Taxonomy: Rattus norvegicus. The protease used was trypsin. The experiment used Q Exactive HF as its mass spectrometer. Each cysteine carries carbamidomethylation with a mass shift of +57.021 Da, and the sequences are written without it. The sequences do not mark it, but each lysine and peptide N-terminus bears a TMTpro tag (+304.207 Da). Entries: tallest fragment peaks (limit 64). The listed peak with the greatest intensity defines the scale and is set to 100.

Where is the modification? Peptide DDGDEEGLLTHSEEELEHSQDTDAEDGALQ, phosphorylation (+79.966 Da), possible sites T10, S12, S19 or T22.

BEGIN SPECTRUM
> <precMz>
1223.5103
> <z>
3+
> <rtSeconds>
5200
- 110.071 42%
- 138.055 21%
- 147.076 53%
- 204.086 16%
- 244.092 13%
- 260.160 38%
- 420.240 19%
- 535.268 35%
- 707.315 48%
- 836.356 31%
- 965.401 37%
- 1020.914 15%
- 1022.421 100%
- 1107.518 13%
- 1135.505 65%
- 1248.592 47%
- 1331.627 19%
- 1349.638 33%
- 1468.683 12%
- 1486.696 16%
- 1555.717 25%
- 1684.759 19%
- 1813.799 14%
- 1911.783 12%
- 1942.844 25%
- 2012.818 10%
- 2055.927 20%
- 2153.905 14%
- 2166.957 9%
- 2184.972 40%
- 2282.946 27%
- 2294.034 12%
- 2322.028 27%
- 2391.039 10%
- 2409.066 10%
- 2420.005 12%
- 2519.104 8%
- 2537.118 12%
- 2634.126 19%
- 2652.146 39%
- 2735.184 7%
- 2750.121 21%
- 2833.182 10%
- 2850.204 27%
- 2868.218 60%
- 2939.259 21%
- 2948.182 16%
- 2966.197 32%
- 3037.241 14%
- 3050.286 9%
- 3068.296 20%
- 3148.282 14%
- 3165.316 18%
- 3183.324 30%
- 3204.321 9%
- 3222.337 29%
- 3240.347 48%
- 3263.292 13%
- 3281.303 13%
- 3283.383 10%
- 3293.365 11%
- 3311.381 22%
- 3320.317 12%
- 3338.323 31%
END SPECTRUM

The peptide is DDGDEEGLLTHS[Phospho]EEELEHSQDTDAEDGALQ; the site is S12. On the basis of b10 at 1349.638 and b11 at 1486.696, the site that fits is S12, not T10. b15^2 at 1020.914, b16 at 2153.905 and b17 at 2282.946 can be explained by S12 but not by S19. Looking at b15^2 at 1020.914, b17 at 2282.946 and b21 at 2750.121, the match is with S12, not with T22.

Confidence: 99%
Peak annotations: y1 147.076 | y2 260.160 | y25 2833.182 | b1 420.240 | b2 535.268 | b4 707.315 | b5 836.356 | b6 965.401 | b7 1022.421 | b8 1135.505 | b9 1248.592 | b10 1349.638 | b11 1486.696 | b14 1911.783 | b15^2 1020.914 | b16 2153.905 | b17 2282.946 | b18 2420.005 | b21 2750.121 | b23 2966.197 | b24 3037.241 | b26 3281.303 | b27 3338.323 | y25-98 2735.184 | b10-18 1331.627 | b11-18 1468.683 | b12-98 1555.717 | b13-98 1684.759 | b14-98 1813.799 | b15-98 1942.844 | b16-98 2055.927 | b17-98 2184.972 | b18-98 2322.028 | b19-98 2409.066 | b20-98 2537.118 | b21-98 2652.146 | b23-98 2868.218 | b23-18 2948.182 | b24-98 2939.259 | b25-98 3068.296 | b25-18 3148.282 | b26-98 3183.324 | b26-18 3263.292 | b27-98 3240.347 | b27-18 3320.317 | b28-98 3311.381 | a8 1107.518 | internal QD 244.092 | immonium H 110.071